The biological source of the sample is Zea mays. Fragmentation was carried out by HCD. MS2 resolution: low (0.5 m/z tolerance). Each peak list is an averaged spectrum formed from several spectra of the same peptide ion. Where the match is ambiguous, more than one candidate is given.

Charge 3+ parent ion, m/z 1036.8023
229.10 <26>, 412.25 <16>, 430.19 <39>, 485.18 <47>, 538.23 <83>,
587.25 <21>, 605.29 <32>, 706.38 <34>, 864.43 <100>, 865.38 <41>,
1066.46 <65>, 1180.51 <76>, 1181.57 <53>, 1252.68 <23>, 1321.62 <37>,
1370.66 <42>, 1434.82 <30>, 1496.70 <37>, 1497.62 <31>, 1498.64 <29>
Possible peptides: {"YADENGYGTVEEAVIQGMN[Deamidated]AMSAEFLAAR": "possible", "YADEN[Deamidated]GYGTVEEAVIQGMNAMSAEFLAAR": "unlikely", "YADENGYGTVEEAVIQ[Deamidated]GMNAMSAEFLAAR": "unlikely"}
Positional isomers that this scan does not fully resolve.
Fragment ions (top candidate):
m/z 430.19: y4+
m/z 706.38: y6+
m/z 864.43: y8+
m/z 1066.46: y10+
m/z 1181.57: y11+
m/z 229.10: y2-NH3+
m/z 412.25: y4-H2O+
m/z 865.38: y8+ isotope